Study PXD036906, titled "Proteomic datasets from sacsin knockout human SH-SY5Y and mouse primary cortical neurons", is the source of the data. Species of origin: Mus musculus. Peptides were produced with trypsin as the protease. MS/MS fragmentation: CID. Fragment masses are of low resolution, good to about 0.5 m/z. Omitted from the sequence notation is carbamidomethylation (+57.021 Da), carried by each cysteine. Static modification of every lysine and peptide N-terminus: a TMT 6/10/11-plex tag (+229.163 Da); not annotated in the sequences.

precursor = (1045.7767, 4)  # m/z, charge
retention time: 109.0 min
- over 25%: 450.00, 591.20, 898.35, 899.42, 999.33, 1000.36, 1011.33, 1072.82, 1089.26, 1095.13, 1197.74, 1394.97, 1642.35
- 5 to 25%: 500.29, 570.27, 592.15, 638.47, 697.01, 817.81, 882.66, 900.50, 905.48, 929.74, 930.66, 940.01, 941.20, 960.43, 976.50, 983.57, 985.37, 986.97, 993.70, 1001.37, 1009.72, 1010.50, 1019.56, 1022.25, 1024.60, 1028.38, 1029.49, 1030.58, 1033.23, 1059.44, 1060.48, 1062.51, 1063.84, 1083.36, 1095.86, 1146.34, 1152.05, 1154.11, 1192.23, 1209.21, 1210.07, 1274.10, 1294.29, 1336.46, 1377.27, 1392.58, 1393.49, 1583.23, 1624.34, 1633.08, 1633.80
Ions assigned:
y5	591.20
y8	898.35
y8^2+	450.00
y9	999.33
y9^2+	500.29
y18^2+	985.37
y19^2+	1029.49
y20^2+	1072.82
y22^2+	1152.05
y23^2+	1209.21
y26^2+	1394.97
b3	570.27
b7	1059.44
b8	1146.34
b10	1392.58
b12^2+	817.81
b14^2+	940.01
b17^2+	1062.51
b23^2+	1377.27
y18-H2O^2+	976.50
b19-H2O^2+	1154.11
y5 M+1	592.15
y8 M+1	899.42
y9 M+1	1000.36
Peptide: QLVSCLESFVNQEDSASSNPFALQNSVTPPLPTFAR
Estimated confidence: probable, 90%
Also possible: none found
PTMs: only the fixed ones; Calculated monoisotopic mass: 4179.0786 Da; Mass error: -0.2 ppm; Cleavages seen: 14 of 35; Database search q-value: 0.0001; From protein: GATOR2 complex protein WDR59 (Wdr59, Q8C0M0); Residues: 486-521; Species: Mus musculus; Precursor neutral mass: 4179.078 Da; Order not shown by the fragments: Q1-V3, S4-E7, F9-V10, N11-Q12, S15-A16, N19-L23, Q24-V27, P29-L31, P32-R36